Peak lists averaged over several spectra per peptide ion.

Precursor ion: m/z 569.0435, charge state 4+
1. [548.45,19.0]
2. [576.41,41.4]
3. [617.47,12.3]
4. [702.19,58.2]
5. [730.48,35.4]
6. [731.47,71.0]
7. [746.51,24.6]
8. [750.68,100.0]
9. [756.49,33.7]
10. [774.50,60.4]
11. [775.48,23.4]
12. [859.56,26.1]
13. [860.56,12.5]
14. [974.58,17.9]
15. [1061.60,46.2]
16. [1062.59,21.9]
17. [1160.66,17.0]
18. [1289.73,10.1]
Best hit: ASNRFPTPLEVSDKDDVAVGR
Confidence: fairly confident
Mods: none; Elemental formula: C97H157N29O34; Calculated monoisotopic mass: 2272.1448 Da; Bonds covered: 9 of 20
Fragment ions: 731.47 = y7, 859.56 = y8, 974.58 = y9, 1061.60 = y10, 1160.66 = y11, 1289.73 = y12, 702.19 = y13++, 750.68 = y14++, 576.41 = b5, 774.50 = b7, 756.49 = b7-H2O, 746.51 = a7, 548.45 = b10-H2O++ or a5, 775.48 = b7 13C, 860.56 = y8 13C, 1062.59 = y10 13C

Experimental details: Sample origin: Zea mays. Fragmentation mode: HCD. Fragment m/z values are accurate only to about 0.5.